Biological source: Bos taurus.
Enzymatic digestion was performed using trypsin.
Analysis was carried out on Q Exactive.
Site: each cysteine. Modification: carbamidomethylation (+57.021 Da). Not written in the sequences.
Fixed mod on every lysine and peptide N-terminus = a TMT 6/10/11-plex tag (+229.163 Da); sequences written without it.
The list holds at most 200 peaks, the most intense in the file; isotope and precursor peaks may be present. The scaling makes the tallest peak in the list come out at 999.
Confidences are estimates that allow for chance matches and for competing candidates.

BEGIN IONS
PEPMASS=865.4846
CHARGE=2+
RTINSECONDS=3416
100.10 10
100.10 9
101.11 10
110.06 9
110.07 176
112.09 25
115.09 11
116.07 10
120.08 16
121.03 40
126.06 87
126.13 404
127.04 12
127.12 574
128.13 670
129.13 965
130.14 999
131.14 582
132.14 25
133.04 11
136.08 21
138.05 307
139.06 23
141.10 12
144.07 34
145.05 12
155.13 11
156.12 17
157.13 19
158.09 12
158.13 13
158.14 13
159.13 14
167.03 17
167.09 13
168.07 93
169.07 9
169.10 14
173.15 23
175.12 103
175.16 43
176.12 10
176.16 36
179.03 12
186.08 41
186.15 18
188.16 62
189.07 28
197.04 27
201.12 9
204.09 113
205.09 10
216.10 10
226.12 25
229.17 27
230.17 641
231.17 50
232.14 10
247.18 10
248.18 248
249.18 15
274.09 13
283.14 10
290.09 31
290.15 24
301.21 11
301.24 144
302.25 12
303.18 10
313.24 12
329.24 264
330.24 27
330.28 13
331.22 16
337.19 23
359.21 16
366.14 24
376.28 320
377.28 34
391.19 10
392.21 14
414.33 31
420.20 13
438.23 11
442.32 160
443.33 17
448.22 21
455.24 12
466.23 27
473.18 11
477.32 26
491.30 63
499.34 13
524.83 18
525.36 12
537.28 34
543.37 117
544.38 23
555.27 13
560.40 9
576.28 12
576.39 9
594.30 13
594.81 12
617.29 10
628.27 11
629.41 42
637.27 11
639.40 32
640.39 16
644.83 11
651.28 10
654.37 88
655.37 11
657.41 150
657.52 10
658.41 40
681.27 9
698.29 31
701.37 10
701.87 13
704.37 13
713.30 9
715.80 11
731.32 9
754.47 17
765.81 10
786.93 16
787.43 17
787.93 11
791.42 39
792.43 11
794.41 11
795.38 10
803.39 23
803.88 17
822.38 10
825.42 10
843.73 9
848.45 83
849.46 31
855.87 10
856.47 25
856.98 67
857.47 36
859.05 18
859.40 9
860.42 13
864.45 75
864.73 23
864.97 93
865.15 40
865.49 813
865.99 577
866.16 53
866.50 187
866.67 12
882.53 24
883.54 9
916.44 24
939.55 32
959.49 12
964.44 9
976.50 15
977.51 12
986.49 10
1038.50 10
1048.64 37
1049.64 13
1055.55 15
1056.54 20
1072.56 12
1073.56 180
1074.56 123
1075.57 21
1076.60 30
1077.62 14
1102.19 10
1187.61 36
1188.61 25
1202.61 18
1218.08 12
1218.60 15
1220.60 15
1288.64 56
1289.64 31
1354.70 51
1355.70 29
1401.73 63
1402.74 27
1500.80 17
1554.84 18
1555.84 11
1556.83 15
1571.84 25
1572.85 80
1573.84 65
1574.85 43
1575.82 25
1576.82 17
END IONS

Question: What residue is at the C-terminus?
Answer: It is lysine (K).

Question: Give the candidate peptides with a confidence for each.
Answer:
1) VITNPQGHYDK 99%

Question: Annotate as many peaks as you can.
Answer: 130.14 [tag reporter], 129.13 [tag reporter], 865.49 [p++], 128.13 [tag reporter], 230.17 [whole tag], 131.14 [tag reporter], 865.99 [p++ isotope], 127.12 [tag reporter], 126.13 [tag reporter], 376.28 [y1+], 329.24 [b1+], 1073.56 [y7+], 110.07 [H immonium], 442.32 [b2+], 657.41 [b4+], 301.24 [a1+], 1074.56 [y7+ isotope], 543.37 [b3+], 654.37 [y3+], 848.45 [y5+], 1401.73 [y10+], 491.30 [y2+], 1288.64 [y9+], 1354.70 [b10+], 231.17 [whole tag isotope], 629.41 [a4+], 658.41 [b4+ isotope], 1187.61 [y8+], 537.28 [y7++], 377.28 [y1+ isotope], 639.40 [b4-H2O+], 939.55 [b7+], 414.33 [a2+], 698.29 [internal PQGHYD], 1289.64 [y9+ isotope], 1076.60 [b8+], 1355.70 [b10+ isotope], 330.24 [b1+ isotope], 1402.74 [y10+ isotope], 1188.61 [y8+ isotope], 226.12 [internal PQ], 132.14 [tag reporter isotope], 882.53 [b6+], 544.38 [b3+ isotope], 1075.57 [y7+ 2nd isotope], 136.08 [Y immonium], 1056.54 [y7-H2O+ isotope], 443.33 [b2+ isotope], 754.47 [b5+], 640.39 [b4-NH3+], 976.50 [y6+], 1055.55 [y7-H2O+], 420.20 [internal PQGH], 302.25 [a1+ isotope], 525.36 [b3-H2O+], 473.18 [internal GHYD], 644.83 [y9++], 655.37 [y3+ isotope], 283.14 [internal PQG], 216.10 [internal TN], 701.37 [y10++]

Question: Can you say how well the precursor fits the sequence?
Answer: The m/z calculates to 865.4855, so the error is -1.0 ppm.

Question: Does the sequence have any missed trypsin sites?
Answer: No, none.